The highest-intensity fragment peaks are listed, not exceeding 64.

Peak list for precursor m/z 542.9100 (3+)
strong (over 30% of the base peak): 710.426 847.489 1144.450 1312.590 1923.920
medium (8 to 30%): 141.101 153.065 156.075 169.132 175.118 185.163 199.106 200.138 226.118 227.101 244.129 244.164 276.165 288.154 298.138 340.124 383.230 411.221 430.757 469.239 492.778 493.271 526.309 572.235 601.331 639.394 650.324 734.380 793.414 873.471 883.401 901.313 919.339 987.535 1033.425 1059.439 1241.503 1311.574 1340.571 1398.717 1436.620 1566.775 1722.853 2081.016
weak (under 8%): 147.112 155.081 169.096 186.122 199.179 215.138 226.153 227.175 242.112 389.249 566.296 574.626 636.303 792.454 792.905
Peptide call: unidentified
Measured neutral mass: 1625.708 Da

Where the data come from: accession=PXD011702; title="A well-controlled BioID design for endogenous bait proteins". Origin (species): Homo sapiens. The sample was digested using trypsin. MS instrument: Q Exactive. Charge deconvolution was applied to those fragments whose charge was readable.